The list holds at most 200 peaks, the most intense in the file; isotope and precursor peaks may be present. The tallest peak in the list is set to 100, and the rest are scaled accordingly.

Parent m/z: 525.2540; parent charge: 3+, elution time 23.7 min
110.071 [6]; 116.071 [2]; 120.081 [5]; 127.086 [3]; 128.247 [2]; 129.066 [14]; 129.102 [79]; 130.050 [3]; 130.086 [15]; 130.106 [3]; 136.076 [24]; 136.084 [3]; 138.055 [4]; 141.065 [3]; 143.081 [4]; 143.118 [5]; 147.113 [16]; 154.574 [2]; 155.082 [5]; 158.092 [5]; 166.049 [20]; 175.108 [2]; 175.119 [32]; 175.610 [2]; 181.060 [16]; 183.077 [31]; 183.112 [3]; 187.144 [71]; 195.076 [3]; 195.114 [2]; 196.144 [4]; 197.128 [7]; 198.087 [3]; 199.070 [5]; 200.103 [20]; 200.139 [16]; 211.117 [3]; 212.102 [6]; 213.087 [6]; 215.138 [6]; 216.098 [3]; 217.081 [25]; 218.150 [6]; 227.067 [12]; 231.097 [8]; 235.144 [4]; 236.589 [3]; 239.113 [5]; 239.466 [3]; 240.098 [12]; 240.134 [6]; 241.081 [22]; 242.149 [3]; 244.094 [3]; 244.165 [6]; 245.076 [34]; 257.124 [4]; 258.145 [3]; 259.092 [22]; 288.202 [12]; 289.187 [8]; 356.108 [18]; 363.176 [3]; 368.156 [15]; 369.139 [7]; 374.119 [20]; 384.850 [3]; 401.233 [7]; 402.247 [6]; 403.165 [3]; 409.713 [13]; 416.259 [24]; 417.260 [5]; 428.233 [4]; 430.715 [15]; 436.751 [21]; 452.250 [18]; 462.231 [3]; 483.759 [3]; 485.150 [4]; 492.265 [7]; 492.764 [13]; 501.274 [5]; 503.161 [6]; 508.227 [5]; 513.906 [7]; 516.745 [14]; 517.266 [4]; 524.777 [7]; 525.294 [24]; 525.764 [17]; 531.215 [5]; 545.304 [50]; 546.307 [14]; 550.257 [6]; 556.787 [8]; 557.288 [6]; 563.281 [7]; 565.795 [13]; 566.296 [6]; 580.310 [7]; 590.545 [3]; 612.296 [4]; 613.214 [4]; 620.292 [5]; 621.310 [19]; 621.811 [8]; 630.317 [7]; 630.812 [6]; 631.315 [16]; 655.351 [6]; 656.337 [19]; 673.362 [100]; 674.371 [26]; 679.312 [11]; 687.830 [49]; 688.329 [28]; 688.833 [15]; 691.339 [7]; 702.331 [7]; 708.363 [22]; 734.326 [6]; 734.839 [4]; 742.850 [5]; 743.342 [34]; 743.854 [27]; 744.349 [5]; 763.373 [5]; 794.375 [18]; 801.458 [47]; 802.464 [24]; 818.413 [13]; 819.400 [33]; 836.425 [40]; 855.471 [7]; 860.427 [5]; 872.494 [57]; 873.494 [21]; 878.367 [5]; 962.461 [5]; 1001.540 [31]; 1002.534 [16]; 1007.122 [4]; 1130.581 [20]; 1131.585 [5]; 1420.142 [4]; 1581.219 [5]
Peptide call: AQDEEEAKQEQLR (0.99)
Modifications: none
Molecular formula: C63H104N20O27
Mass error: +1.4 ppm
Share of listed intensity explained: 54%
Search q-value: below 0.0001
Protein: DDRGK domain-containing protein 1 (MEDL_63397, A0A8S3VA47)
Order taken from the database: A1-Q2
Peak labels: 158.092 = y1-NH3 | 175.119 = y1 | 183.077 = b2-NH3 | 200.103 = b2 | 200.139 = internal AK | 216.098 = internal QD-CO | 217.081 = internal DE-CO | 227.067 = internal DE-H2O | 231.097 = internal EE-CO | 241.081 = internal EE-H2O | 242.149 = internal QL | 244.094 = internal QD | 245.076 = internal DE | 259.092 = internal EE | 288.202 = y2 | 356.108 = internal DEE-H2O | 374.119 = internal DEE | 401.233 = y6 2+ | 416.259 = y3 | 417.260 = y3 iso1 | 436.751 = y7 2+ | 492.265 = y8-H2O 2+ | 492.764 = y8-NH3 2+ | 501.274 = y8 2+ | 503.161 = internal DEEE | 545.304 = y4 | 546.307 = y4 iso1 | 556.787 = y9-H2O 2+ | 557.288 = y9-H2O 2+ iso1 | 565.795 = y9 2+ | 566.296 = y9 2+ iso1 | 621.310 = y10-H2O 2+ | 621.811 = y10-H2O 2+ iso1 | 630.317 = y10 2+ | 630.812 = y10 2+ iso1 | 655.351 = y5-H2O | 656.337 = y5-NH3 | 673.362 = y5 | 674.371 = y5 iso1 | 679.312 = y11-NH3 2+ | 687.830 = y11 2+ | 688.329 = y11 2+ iso1 | 688.833 = y11 2+ iso2 | 742.850 = y12-H2O 2+ | 743.342 = y12-NH3 2+ | 801.458 = y6 | 802.464 = y6 iso1 | 855.471 = y7-NH3 | 872.494 = y7 | 873.494 = y7 iso1 | 1001.540 = y8 | 1002.534 = y8 iso1 | 1130.581 = y9 | 1131.585 = y9 iso1

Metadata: Species sampled: Mytilus edulis. Sample conditions: material: digestive gland mitochondria; extract: phosphoprotein enrichment; treatment: normoxic control. The protein sample was treated with trypsin for digestion. Source instrument: Q Exactive.